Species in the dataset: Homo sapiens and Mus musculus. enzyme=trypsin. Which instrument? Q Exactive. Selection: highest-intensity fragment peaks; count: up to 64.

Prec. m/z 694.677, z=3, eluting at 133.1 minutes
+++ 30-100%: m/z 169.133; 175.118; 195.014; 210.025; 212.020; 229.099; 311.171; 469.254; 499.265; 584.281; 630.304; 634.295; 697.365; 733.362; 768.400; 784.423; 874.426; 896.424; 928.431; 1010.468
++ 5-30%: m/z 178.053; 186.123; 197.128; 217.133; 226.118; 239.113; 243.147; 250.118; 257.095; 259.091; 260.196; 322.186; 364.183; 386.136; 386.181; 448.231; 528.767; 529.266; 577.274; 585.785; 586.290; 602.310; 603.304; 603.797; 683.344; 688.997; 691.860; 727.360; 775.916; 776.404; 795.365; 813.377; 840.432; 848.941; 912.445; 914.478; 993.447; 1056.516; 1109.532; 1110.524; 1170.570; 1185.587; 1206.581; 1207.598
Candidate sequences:
- C(pyrocam)LEEGKLVNKC(cam)ALDFFR (moderate)
Fragment matches: y7 (928.431); y6 (768.400); a2 (229.099); y5 (697.365); y3 (469.254); y4 (584.281); y13^2 (784.423); y1 (175.118); b2 (257.095); b7 (813.377); b3 (386.136); y14^2 (848.941); b8 (912.445); y9 (1170.570); p-17^3 (688.997); int GK (186.123); y8 (1056.516); y9^2 M+1 (586.290); y9^2 (585.785); int EE (259.091); y11^2 (691.860); y11-17^2 (683.344); y8^2 (528.767); y14-17^2 (840.432); y9-17^2 (577.274); b7-18 (795.365); y2 (322.186)